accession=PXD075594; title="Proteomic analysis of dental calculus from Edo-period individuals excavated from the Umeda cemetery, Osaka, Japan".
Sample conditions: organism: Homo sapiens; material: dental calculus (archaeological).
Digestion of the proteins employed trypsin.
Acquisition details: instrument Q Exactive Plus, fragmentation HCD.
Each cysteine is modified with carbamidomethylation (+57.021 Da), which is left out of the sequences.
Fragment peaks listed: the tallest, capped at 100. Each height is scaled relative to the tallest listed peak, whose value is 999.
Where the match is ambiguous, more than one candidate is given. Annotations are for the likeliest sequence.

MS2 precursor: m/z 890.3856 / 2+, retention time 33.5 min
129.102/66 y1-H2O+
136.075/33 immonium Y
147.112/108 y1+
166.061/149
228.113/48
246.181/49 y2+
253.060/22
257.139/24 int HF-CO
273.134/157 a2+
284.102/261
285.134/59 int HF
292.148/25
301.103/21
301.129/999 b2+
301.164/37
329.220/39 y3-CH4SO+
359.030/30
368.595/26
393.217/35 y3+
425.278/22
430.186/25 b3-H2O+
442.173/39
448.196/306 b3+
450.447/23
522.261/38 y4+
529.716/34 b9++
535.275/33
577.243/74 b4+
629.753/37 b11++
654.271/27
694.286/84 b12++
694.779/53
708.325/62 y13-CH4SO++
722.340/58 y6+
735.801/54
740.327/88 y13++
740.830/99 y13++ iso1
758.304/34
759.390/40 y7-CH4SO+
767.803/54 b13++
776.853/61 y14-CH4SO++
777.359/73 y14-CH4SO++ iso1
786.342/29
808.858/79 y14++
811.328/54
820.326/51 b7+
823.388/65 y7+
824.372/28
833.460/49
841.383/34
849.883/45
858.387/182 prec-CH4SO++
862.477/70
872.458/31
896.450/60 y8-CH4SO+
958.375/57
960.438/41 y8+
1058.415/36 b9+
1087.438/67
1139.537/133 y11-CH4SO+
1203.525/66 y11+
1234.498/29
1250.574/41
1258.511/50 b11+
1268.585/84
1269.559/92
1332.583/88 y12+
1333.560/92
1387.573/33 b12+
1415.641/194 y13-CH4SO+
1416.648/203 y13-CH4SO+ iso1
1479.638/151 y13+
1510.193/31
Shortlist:
#1 YHFEGGEHTAEEM(+15.99)VK, 99%
Explained intensity: 70%
Cleavages seen: 11 of 14
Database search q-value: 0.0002